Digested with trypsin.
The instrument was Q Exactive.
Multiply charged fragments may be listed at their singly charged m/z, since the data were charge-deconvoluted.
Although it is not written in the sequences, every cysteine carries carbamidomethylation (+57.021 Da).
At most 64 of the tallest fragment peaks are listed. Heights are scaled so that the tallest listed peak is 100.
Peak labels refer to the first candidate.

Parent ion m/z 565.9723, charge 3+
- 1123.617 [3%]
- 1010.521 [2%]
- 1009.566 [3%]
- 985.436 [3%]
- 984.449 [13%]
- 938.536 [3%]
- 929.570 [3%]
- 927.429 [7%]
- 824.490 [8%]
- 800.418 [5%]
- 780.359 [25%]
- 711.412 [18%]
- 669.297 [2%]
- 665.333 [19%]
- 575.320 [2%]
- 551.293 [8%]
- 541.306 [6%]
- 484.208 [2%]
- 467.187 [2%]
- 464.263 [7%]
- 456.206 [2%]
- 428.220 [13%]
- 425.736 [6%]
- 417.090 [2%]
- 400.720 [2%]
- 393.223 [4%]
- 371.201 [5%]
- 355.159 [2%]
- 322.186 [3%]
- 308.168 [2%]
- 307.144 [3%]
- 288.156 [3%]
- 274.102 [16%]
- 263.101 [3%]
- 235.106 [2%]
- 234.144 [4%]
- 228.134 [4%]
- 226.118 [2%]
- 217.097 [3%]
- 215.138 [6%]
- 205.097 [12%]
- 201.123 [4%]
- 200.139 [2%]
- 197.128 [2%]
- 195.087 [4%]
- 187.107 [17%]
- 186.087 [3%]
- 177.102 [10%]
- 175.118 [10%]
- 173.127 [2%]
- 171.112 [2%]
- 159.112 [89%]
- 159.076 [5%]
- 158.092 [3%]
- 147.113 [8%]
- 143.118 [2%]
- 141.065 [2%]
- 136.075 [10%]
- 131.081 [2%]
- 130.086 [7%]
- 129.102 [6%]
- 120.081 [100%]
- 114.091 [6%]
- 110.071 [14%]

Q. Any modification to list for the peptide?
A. No, none to report.

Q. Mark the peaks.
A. [(147.11, "y1 +K"), (234.14, "y2 +S"), (371.20, "y3 +H"), (428.22, "y4 +G"), (541.31, "y5 +I"), (711.41, "y7 +GL"), (824.49, "y8 +I"), (938.54, "y9 +N"), (1009.57, "y10 +A"), (1123.62, "y11 +N"), (187.11, "b2 +SV"), (288.16, "b3 +T"), (129.10, "y1-H2O"), (130.09, "y1-NH3"), (177.10, "y3-H2O++"), (159.11, "a2"), (274.10, "int. TGD"), (308.17, "int. IGH"), (110.07, "Imm-H")]

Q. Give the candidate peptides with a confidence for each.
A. SVTGDLNANIGLIGHSK
How sure: 99%
Runners-up: none close

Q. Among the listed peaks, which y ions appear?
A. y1, y2, y3, y4, y5, y7, y8, y9, y10 and y11.

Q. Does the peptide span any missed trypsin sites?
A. No missed sites.